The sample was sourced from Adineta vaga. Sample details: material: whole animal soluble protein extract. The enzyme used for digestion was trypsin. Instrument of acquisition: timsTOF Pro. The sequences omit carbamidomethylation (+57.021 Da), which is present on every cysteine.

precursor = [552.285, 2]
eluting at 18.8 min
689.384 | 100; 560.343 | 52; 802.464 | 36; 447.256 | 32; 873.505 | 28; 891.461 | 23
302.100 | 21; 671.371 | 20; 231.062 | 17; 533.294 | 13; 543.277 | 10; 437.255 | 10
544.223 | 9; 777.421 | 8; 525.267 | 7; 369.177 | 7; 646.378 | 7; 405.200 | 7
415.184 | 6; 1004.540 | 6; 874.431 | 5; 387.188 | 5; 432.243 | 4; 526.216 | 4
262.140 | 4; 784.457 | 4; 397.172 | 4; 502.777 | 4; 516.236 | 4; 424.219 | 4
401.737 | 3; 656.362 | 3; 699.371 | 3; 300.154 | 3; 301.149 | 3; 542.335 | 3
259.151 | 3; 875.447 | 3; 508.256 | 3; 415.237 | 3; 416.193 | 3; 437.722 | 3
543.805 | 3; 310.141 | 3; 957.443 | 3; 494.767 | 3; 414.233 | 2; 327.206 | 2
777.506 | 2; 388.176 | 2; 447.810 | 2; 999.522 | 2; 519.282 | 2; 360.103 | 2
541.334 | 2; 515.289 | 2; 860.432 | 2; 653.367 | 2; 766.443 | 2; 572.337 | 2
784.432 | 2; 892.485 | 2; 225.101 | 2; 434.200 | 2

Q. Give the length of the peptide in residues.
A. 10 amino acid residues.

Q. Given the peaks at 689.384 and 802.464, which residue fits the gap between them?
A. Peak-to-peak difference 113.080; matches leucine or isoleucine (L/I), residue mass 113.084.

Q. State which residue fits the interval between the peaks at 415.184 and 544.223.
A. The separation is 129.039, consistent with glutamate (E) at residue mass 129.043.

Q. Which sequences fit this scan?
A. DDAIELGKDK, high

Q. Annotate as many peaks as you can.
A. 231.062 b2; 262.140 y2; 300.154 internal DAI; 301.149 internal GKD; 302.100 b3; 387.188 a4; 397.172 b4-H2O; 401.737 y7²⁺; 414.233 internal LGKD; 415.184 b4; 437.255 y8²⁺; 447.256 y4; 494.767 y9²⁺; 526.216 b5-H2O; 542.335 y5-H2O; 543.277 prec-H2O²⁺; 544.223 b5; 560.343 y5; 671.371 y6-H2O; 689.384 y6; 784.457 y7-H2O; 802.464 y7; 873.505 y8; 957.443 b9

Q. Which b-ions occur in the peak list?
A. b2, b3, b4, b5 and b9.

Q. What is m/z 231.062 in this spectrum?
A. m/z 231.062: b2, the first 2 residues (DD), charge 1+.

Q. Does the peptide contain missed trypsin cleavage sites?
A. 1, namely after K8.

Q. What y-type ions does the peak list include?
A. y2, y4, y5, y6, y7, y8 and y9.